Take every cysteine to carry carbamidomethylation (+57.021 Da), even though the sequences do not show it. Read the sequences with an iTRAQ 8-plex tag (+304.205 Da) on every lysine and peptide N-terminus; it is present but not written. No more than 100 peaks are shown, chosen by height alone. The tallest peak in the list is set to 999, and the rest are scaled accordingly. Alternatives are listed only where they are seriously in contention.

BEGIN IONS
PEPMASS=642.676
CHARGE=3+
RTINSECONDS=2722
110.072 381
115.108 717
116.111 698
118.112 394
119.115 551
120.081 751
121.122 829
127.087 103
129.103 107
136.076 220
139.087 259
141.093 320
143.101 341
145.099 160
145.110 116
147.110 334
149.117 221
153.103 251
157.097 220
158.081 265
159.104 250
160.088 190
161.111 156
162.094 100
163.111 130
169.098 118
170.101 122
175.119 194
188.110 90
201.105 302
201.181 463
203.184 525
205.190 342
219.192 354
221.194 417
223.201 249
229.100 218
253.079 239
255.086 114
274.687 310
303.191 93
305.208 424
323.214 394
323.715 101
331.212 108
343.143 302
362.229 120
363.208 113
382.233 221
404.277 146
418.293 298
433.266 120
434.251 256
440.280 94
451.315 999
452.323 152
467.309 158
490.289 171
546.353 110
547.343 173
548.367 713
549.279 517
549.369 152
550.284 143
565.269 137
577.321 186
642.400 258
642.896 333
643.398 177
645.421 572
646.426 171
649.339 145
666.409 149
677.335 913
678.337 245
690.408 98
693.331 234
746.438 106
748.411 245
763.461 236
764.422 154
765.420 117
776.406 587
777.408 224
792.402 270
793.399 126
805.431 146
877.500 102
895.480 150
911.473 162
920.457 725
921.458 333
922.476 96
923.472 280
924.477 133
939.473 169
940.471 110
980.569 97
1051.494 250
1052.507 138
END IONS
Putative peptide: EDQVFPM(ox)NPPK
Conf.: 99%
Modifications: oxidation on M7; Formula: C72[13C]14H136N20[15N]2O25S; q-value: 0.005
Labelled peaks: reporter ion = 115.108 | reporter ion = 116.111 | reporter ion = 118.112 | reporter ion = 119.115 | reporter ion = 121.122 | y2(2+) = 274.687 | y3(2+) = 323.214 | y3(2+) iso1 = 323.715 | b1 = 434.251 | y1 = 451.315 | y2 = 548.367 | b2 = 549.279 | y2 iso1 = 549.369 | b2 iso1 = 550.284 | y3 = 645.421 | y3 iso1 = 646.426 | a3 = 649.339 | b3 = 677.335 | b3 iso1 = 678.337 | a4 = 748.411 | b4 = 776.406 | b4 iso1 = 777.408 | a5 = 895.480 | b5 = 923.472 | b5 iso1 = 924.477

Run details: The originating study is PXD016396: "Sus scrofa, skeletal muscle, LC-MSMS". In terms of species, the sample is from Sus scrofa domesticus. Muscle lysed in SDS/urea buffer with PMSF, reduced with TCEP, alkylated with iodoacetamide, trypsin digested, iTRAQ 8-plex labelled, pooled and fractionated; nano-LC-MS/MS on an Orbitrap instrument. Conditions of this sample: run type: fraction series; strain: Duroc x Landrace x Large White crossbred; material: longissimus dorsi skeletal muscle; multiplexed diets: control (1.31% lysine), lysine deficiency (0.83% lysine), lysine rescue, pooled reference; fraction: 10. Digestion protease: trypsin. Instrument: Orbitrap Fusion; fragmentation: HCD.